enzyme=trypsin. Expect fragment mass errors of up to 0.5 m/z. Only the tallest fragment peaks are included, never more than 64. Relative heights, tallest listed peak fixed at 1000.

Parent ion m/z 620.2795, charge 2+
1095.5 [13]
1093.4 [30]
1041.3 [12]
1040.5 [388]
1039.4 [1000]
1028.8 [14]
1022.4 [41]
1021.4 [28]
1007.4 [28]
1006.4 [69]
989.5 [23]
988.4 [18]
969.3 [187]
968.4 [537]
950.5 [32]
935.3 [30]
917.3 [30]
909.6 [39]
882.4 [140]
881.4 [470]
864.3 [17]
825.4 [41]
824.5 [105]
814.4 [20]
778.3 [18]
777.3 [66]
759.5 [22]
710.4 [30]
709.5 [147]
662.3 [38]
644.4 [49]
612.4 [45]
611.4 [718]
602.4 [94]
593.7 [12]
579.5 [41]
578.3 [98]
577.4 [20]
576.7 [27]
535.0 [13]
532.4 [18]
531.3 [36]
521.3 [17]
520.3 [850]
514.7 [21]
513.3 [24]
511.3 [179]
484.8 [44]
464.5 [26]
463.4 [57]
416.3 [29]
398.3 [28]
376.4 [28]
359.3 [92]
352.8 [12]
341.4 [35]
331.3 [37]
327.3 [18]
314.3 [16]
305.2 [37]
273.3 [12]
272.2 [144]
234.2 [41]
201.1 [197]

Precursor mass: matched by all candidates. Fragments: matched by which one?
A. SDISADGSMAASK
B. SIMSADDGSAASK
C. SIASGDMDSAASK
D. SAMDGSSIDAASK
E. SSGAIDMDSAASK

SIASGDMDSAASK, candidate C. b and y ion matches: 8 for A, 13 for B, 24 for C, 10 for D and 16 for E.

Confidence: very high
Ion assignments: 1039.4 [y11], 520.3 [y11^2+], 611.4 [precursor-18^2+], 968.4 [y10], 881.4 [y9], 1040.5 [y11 isotope], 201.1 [b2], 969.3 [y10 isotope], 511.3 [y11-18^2+], 709.5 [y7], 272.2 [b3], 882.4 [y9 isotope], 824.5 [y8], 578.3 [y6], 359.3 [b4], 1006.4 [b11], 777.3 [b8], 463.4 [y5], 644.4 [b7-18], 484.8 [y10^2+], 234.2 [y2], 825.4 [y8 isotope], 579.5 [y6 isotope], 1022.4 [y11-17], 662.3 [b7], 331.3 [a4], 305.2 [y3], 531.3 [b6], 950.5 [y10-18], 1093.4 [b12], 917.3 [b10-18], 710.4 [y7 isotope], 935.3 [b10], 416.3 [b5], 376.4 [y4], 398.3 [b5-18], 1007.4 [b11 isotope], 513.3 [b6-18], 759.5 [b8-18], 778.3 [b8 isotope], 988.4 [b11-18]